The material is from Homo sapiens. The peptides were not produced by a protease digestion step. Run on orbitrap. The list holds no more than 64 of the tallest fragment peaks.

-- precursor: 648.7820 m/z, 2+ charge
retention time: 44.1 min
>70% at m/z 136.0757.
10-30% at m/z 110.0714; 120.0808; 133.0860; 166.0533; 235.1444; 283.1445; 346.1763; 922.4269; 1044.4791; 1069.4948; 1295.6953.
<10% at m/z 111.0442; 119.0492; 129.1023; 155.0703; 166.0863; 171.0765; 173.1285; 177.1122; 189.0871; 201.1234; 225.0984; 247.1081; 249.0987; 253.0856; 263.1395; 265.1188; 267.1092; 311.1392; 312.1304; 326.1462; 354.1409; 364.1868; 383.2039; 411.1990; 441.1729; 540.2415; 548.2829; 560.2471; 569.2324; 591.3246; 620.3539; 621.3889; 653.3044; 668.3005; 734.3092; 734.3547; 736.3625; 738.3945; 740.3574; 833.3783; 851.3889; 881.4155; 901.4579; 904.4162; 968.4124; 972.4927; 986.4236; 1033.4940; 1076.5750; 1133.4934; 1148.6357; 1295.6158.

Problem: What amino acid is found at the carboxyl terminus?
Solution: It is methionine (M).

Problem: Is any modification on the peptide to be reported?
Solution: Yes, the peptide bears oxidation on M10.

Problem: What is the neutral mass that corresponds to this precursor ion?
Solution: The expression (m/z − 1.00728) × 2 evaluates to 1295.549 Da.

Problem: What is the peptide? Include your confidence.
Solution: {"YFADRLYDSM[+15.9949]": 0.98}

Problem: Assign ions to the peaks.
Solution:
- y1 +M[+15.9949], 166.0533
- y2 +S, 253.0856
- y8, 986.4236
- y9 +F, 1133.4934
- b2 +YF, 311.1392
- b5 +ADR, 653.3044
- b8 +LYD, 1044.4791
- y2-CH4SO, 189.0871
- y6-CH4SO, 736.3625
- y7-CH4SO, 851.3889
- y8-CH4SO, 922.4269
- y8-H2O, 968.4124
- y9-CH4SO, 1069.4948
- a2, 283.1445
- int. DRLY, 548.2829
- F immonium, 120.0808
- Y immonium, 136.0757

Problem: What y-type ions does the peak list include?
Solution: y1, y2, y8 and y9.

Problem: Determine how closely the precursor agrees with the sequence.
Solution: The theoretical value, m/z 648.7819, yields a relative error of +0.2 ppm.

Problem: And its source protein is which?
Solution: Annexin A2 (ANXA2, P07355), residues 269 to 278.

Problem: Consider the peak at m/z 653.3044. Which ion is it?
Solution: m/z 653.3044 corresponds to b5, i.e. the first 5 residues (YFADR), charge 1+.